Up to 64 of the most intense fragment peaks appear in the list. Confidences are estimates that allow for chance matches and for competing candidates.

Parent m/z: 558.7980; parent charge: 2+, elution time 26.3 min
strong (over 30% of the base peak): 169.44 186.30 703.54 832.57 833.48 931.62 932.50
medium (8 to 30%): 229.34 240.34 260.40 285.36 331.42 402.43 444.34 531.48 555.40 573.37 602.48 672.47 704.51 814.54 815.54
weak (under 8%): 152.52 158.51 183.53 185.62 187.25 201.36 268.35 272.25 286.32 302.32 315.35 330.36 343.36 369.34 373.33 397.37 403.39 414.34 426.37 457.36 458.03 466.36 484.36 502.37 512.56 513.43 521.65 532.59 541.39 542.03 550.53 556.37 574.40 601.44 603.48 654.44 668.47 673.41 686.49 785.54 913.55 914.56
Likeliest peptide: GQVETAEAAIK, 99%
PTMs: none | Precursor neutral mass: 1115.581 Da | Stretches of unproven order: G1-Q2, I10-K11
Fragment ions:
y8	832.57
b2	186.30
y9	931.62
y7	703.54
y9 isotope	932.50
y8 isotope	833.48
y6	602.48
y7 isotope	704.51
y8-H2O	814.54
b3	285.36
y4	402.43
y5	531.48
y3	331.42
y2	260.40
y6 isotope	603.48
y9-H2O	913.55
y7-NH3	686.49
b3-NH3	268.35
b4-NH3	397.37
b4	414.34
y4 isotope	403.39
y9++	466.36

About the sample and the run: Experimental condition: organism: enrichment culture (Acetobacterium wieringae and Comamonas sp.); material: cells; medium: H2/bicarbonate minimal medium; treatment: no isoprene; time: 10 days. The digestion used trypsin. Mass spectrometer: Orbitrap Fusion Lumos. Fragmentation method: HCD. Fragment masses are of low resolution, good to about 0.5 m/z.